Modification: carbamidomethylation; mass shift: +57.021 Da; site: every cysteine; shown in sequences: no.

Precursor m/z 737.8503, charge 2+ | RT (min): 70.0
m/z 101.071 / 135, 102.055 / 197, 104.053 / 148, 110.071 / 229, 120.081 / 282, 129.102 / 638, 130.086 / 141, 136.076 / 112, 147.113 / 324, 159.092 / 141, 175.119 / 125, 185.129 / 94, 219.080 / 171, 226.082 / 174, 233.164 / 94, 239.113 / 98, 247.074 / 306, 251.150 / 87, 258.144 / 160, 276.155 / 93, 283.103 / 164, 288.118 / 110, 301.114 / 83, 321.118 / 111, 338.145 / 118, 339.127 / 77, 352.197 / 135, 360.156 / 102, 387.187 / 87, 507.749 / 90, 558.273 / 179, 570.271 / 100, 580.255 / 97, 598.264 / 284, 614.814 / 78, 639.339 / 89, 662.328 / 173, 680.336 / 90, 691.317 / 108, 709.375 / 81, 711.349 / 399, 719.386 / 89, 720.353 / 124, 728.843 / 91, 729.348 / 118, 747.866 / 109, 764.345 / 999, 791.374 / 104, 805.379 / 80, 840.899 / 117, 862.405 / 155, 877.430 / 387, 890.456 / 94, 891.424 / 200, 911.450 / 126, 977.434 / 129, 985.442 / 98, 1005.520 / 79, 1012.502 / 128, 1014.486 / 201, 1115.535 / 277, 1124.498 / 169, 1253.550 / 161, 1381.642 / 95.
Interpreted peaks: 147.113 (y1), 276.155 (y2), 764.345 (y6), 877.430 (y7), 1014.486 (y8), 507.749 (y8^2), 1115.535 (y9), 558.273 (y9^2), 614.814 (y10^2), 680.336 (y11^2), 247.074 (b2), 360.156 (b3), 598.264 (b5), 711.349 (b6), 129.102 (y1-H2O), 130.086 (y1-NH3), 258.144 (y2-H2O), 387.187 (y3-H2O), 580.255 (b5-H2O), 219.080 (a2), 570.271 (a5), 728.843 (precursor-H2O^2), 239.113 (internal TH), 251.150 (internal HI), 352.197 (internal ITH), 102.055 (imm. E), 104.053 (imm. M), 110.071 (imm. H), 120.081 (imm. F), 729.348 (precursor-H2O^2 iso1)
Plausible peptides:
- DMITHIPFDEEK	99%
PTMs: none
Elemental formula: C65H99N15O22S
Error: +3.4 ppm
Matched intensity: 62%
Cleavages seen: 8 of 11
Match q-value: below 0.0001
Stretches of unproven order: P7-E10
Further peaks fit a co-eluting peptide: ENGMTADIKEFDAEMQQQK (3+), giving 301.114 (b3), 662.328 (y5), 791.374 (y6), 862.405 (y7), 977.434 (y8), 1124.498 (y9), 1253.550 (y10), 1381.642 (y11)

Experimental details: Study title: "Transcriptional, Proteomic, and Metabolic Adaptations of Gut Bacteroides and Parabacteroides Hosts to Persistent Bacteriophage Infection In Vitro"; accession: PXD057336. Protease: trypsin. The mass spectrometer used was Orbitrap Exploris 480, with HCD as the fragmentation method.